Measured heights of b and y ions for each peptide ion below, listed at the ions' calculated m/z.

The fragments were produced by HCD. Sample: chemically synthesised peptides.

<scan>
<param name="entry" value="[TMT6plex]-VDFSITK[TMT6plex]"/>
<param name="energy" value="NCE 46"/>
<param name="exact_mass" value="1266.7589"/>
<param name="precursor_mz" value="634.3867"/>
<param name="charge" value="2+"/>
<mz>329.239 376.276 444.266 477.323 590.407 591.334 677.440 678.366 791.450 824.508 892.498 939.535</mz>
<int>26 29 100 35 8 27 8 41 7 8 2 5</int>
<annotation>"b1" "y1" "b2" "y2" "y3" "b3" "y4" "b4" "b5" "y5" "b6" "y6"</annotation>
</scan>

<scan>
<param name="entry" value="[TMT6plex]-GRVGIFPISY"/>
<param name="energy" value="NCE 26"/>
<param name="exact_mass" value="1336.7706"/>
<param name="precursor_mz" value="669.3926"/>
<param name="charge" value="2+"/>
<mz>182.081 269.113 430.271 478.798 479.250 535.340 578.856 626.318 712.467 859.535 1069.672 1156.704</mz>
<int>8 26 22 38 32 92 100 8 10 48 32 6</int>
<annotation>"y1" "y2" "b6(2+)" "b7(2+)" "y4" "b8(2+)" "b9(2+)" "y5" "b5" "b6" "b8" "b9"</annotation>
</scan>

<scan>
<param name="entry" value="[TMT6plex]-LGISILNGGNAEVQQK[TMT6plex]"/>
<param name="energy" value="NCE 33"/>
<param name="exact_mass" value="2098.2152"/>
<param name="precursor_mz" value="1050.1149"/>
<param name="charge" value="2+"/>
<mz>343.254 376.276 400.276 504.334 513.360 600.392 632.393 713.476 731.461 826.560 860.504 931.541 940.603 997.624 1045.584 1054.646 1102.605 1159.627 1168.689 1239.726 1273.670 1368.768 1386.754 1467.837 1499.838 1586.870</mz>
<int>64 82 73 55 82 100 73 82 45 73 27 27 45 18 18 18 18 55 18 18 64 36 55 18 18 27</int>
<annotation>"b1" "y1" "b2" "y2" "b3" "b4" "y3" "b5" "y4" "b6" "y5" "y6" "b7" "b8" "y7" "b9" "y8" "y9" "b10" "b11" "y10" "b12" "y11" "b13" "y12" "y13"</annotation>
</scan>

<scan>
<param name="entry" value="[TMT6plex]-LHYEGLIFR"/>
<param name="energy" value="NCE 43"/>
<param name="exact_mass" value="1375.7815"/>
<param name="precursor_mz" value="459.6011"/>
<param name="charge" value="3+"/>
<mz>175.119 240.660 322.187 343.254 415.224 435.271 480.313 548.355 605.377 643.377 734.420 829.441 897.483</mz>
<int>37 14 16 100 6 12 71 4 29 3 14 2 3</int>
<annotation>"y1" "b2(2+)" "y2" "b1" "b5(2+)" "y3" "b2" "y4" "y5" "b3" "y6" "b5" "y7"</annotation>
</scan>